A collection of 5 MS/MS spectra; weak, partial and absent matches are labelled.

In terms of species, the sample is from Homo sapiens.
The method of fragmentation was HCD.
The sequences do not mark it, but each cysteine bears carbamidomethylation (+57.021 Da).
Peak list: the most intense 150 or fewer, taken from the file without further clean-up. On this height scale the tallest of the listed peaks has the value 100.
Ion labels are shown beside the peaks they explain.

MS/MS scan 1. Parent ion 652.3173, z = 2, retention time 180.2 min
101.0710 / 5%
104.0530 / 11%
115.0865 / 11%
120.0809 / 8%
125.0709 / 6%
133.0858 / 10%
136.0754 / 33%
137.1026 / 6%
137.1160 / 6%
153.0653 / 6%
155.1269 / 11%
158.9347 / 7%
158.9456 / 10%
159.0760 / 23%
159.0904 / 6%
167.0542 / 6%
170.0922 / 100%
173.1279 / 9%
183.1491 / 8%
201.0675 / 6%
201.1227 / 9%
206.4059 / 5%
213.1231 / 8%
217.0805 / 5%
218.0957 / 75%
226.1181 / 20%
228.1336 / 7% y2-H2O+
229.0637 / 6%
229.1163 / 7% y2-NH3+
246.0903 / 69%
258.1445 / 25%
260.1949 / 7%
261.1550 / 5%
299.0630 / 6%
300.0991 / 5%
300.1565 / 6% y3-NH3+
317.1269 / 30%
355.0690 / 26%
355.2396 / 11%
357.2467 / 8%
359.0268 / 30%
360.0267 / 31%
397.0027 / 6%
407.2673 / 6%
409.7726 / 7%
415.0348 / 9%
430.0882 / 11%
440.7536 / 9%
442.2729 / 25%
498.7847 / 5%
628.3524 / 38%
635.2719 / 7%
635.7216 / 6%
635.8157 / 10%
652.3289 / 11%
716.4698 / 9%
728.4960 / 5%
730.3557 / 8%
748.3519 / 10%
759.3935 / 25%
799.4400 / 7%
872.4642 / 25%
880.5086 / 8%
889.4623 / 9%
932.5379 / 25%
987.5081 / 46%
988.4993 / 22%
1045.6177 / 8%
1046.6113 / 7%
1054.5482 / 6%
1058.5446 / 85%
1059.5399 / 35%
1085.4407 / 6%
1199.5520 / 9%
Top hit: [Carbamyl]-DSADIESILALN (60%)

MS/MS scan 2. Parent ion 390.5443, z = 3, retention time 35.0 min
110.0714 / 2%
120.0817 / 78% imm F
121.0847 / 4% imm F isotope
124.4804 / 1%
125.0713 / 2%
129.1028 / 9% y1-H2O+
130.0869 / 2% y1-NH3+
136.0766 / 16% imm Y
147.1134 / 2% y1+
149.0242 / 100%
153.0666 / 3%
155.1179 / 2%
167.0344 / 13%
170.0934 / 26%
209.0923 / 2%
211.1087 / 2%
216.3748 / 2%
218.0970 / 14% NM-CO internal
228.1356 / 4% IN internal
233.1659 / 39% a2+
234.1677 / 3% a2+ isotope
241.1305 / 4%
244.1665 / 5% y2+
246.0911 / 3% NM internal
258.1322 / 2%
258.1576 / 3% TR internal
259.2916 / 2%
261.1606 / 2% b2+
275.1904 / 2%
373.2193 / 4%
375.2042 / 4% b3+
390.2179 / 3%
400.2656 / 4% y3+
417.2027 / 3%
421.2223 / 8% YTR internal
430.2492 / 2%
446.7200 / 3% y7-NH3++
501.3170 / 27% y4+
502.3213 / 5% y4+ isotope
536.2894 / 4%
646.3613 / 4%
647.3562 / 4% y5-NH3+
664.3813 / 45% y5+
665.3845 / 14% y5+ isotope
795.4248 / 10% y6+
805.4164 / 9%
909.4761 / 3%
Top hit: FINMYTRPK (99%)

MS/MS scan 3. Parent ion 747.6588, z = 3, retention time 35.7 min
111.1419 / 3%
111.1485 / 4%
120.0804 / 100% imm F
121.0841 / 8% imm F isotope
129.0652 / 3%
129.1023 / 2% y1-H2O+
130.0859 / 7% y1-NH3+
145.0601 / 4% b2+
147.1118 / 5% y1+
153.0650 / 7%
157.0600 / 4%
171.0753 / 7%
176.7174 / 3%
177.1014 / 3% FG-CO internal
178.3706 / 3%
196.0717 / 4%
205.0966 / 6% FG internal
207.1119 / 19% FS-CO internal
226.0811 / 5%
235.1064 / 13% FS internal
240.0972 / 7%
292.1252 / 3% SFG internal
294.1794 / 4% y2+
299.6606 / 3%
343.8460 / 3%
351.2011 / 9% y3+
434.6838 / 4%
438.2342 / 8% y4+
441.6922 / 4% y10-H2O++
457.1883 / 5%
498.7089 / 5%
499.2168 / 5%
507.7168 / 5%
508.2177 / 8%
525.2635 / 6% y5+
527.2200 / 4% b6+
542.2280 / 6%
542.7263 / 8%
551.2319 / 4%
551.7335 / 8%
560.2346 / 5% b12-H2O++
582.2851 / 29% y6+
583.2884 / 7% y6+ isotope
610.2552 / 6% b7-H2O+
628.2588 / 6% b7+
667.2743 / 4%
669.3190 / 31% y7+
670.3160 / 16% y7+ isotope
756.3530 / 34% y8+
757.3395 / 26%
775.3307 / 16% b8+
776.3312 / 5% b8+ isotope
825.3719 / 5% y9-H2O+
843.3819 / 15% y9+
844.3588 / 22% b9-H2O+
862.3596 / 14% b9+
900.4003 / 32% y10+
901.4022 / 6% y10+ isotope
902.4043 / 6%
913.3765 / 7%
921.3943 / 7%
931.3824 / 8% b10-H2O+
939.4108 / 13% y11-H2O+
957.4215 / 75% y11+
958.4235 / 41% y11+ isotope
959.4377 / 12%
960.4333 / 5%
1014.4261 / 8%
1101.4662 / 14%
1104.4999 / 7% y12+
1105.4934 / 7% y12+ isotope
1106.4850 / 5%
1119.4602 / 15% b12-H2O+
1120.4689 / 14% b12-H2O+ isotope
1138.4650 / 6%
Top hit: SGGSHTTFSSTSFGGSSSGSSGFK (99%)

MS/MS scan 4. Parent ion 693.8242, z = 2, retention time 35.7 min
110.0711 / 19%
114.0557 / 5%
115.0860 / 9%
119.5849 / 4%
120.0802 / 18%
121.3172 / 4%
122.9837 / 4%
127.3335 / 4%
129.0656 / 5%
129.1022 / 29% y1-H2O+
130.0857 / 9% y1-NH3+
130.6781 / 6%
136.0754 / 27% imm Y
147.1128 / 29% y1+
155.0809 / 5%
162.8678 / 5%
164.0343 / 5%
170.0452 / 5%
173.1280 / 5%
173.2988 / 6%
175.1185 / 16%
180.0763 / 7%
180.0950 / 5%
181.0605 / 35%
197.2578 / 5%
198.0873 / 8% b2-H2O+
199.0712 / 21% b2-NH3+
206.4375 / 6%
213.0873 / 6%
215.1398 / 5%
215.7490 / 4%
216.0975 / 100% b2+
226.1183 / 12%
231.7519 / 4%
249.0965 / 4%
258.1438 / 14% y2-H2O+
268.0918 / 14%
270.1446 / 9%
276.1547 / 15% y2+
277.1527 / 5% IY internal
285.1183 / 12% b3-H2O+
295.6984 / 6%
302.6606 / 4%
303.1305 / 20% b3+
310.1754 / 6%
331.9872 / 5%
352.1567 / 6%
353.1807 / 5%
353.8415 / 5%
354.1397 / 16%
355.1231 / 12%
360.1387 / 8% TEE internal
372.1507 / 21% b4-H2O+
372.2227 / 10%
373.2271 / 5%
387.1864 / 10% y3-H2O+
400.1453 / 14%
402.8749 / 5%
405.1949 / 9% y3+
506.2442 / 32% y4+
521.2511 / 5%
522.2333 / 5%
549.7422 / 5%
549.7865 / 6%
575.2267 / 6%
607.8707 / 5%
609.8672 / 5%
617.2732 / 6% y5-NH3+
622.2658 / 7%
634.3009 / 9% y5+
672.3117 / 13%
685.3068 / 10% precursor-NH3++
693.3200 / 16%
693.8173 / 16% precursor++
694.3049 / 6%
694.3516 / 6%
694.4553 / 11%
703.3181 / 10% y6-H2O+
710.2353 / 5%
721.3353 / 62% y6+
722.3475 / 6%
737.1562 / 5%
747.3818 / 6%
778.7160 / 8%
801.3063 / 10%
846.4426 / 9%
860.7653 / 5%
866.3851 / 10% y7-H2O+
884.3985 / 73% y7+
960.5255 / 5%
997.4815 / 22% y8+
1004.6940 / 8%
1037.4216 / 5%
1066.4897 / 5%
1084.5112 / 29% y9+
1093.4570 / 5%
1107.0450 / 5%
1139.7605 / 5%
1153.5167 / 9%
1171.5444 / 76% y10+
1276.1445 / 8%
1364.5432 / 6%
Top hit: SQSSIYSQTEEK (99%)

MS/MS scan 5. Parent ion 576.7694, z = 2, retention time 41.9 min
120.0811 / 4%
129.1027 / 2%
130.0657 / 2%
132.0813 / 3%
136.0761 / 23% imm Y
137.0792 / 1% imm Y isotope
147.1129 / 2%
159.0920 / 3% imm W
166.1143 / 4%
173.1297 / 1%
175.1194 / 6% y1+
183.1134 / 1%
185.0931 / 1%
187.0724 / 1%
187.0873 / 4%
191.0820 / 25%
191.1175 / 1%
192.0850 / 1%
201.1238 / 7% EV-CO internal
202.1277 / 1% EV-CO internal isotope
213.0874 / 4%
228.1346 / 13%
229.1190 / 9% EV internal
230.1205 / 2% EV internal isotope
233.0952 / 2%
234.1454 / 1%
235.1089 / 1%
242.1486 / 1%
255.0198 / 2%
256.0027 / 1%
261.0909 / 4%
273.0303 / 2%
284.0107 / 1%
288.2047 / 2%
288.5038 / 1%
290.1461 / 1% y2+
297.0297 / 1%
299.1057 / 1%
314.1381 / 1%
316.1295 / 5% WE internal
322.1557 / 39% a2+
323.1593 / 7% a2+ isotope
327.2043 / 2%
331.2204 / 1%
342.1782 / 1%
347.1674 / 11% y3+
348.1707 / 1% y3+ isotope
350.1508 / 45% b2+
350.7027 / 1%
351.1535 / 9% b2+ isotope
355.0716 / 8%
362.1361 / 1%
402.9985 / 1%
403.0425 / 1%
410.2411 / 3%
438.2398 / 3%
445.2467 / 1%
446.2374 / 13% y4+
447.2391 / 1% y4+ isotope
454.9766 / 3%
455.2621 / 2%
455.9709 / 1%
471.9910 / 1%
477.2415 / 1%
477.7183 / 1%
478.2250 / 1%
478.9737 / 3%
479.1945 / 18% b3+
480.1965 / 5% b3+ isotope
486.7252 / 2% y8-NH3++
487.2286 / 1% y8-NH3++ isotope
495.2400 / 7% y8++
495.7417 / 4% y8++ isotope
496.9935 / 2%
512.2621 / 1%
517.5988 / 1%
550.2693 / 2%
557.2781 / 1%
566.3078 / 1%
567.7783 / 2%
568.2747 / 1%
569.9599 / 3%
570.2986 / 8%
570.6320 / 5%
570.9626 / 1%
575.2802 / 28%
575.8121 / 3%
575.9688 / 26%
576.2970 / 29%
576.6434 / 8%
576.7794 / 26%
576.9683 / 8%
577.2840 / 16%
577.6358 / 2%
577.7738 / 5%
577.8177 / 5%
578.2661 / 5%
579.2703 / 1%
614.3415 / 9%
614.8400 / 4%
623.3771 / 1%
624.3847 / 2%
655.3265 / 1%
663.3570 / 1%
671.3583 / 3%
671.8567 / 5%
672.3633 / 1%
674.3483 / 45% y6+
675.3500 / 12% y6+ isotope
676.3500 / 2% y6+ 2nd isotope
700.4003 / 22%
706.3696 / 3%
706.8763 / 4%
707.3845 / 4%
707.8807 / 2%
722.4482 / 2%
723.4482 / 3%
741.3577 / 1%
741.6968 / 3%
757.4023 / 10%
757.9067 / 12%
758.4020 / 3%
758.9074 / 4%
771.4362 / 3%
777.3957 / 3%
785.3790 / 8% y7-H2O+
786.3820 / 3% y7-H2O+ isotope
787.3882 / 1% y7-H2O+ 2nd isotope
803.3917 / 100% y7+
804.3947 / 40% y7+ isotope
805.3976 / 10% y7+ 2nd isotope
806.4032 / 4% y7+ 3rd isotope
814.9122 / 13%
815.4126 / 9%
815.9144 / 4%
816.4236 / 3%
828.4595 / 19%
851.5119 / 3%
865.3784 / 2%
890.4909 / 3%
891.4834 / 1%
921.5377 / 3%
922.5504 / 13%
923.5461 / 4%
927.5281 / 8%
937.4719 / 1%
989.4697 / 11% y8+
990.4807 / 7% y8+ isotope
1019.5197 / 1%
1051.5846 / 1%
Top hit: YWEVEVGDR (99%)